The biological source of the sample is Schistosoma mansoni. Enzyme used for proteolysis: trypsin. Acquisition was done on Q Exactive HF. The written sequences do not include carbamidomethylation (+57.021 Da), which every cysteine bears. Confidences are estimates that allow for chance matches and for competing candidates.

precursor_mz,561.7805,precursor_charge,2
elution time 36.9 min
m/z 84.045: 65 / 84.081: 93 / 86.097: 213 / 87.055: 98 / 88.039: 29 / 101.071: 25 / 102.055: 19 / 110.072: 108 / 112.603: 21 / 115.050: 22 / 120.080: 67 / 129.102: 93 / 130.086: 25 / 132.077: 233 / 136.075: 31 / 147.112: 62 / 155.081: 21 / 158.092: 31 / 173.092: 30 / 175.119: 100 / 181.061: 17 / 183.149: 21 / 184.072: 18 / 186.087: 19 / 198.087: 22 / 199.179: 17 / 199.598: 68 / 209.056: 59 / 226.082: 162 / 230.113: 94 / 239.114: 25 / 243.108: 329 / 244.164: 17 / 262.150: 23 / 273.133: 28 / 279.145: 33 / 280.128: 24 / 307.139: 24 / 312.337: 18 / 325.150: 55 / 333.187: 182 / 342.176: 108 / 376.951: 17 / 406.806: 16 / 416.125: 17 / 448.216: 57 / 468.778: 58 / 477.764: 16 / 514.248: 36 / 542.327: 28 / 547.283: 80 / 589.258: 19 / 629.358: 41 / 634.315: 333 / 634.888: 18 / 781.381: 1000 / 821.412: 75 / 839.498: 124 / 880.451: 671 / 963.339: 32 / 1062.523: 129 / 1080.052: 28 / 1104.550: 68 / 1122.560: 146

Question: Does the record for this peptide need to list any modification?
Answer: No reportable modification.

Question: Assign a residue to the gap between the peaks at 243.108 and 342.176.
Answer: The residue mass of valine (V) is 99.068, which matches the gap of 99.068.

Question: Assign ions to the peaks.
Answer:
- immonium Q-NH3, 84.045
- a1, 87.055
- immonium D, 88.039
- immonium Q, 101.071
- immonium F, 120.080
- y1-NH3, 158.092
- y1, 175.119
- b2-NH3, 226.082
- b2, 243.108
- y2, 262.150
- b3-NH3, 325.150
- y3, 333.187
- b3, 342.176
- y4, 448.216
- y5, 547.283
- y6, 634.315
- y7, 781.381
- y8, 880.451

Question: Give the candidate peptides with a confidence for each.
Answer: NQVFSVDASR (confidence 99%)

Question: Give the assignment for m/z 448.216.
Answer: m/z 448.216, ion y4, the last 4 residues (DASR), charge 1+.

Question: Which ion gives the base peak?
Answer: m/z 781.381 corresponds to y7, i.e. the last 7 residues (FSVDASR), charge 1+.

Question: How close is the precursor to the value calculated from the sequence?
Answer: The calculated m/z equals 561.7805; accordingly, the error equals -0.1 ppm.

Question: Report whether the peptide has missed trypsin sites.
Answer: Zero missed sites.